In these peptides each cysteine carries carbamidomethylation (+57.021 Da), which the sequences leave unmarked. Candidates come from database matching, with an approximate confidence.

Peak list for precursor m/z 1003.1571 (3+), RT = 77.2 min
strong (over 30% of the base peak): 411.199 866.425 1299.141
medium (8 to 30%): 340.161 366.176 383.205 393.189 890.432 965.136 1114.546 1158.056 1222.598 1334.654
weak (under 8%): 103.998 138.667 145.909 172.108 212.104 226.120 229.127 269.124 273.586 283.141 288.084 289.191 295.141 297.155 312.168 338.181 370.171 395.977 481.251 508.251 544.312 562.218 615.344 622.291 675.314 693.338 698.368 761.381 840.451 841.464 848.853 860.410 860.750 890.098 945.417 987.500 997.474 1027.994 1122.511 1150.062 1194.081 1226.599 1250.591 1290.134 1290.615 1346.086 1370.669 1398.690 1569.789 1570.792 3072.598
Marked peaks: 289.191 [y(3)+], 544.312 [y(6)+], 615.344 [y(7)+], 840.451 [y(10)+], 698.368 [y(16)++], 1569.789 [y(18)+], 1114.546 [y(26)++], 1158.056 [y(27)++], 1250.591 [y(30)++], 1299.141 [y(31)++], 1334.654 [y(32)++], 1398.690 [y(34)++], 965.136 [y(35)+++], 212.104 [b(3)+], 269.124 [b(4)+], 340.161 [b(5)+], 411.199 [b(6)+], 508.251 [b(7)+], 622.291 [b(9)+], 693.338 [b(10)+], 1122.511 [b(15)+], 1290.134 [y(31)-H2O++], 1290.615 [y(31)-NH3++], 393.189 [b(6)-H2O+], 675.314 [b(10)-H2O+], 312.168 [a(5)+], 383.205 [a(6)+], 997.474 [p-NH3+++], 226.120 [internal PGA], 283.141 [internal GPGA], 297.155 [internal PGAA], 370.171 [internal PGGAS], 1570.792 [y(18)+ 13C]
Best candidate: GGPGAAPGGASPASSSSAASSPSSGRAPGAAPSAAAK - 0.90
PTMs: none | Calculated mass: 3006.4391 Da | Residues whose order the peaks leave open: P12-S15, S16-A19, P22-A27, P28-A30, P32-A34, A35-K37

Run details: The sample was sourced from Homo sapiens. The sample: strain: HCC1143; material: cells; extract: HLA class I bound peptides (immunoprecipitation); method: Q Exactive. Peptide fragmentation: HCD.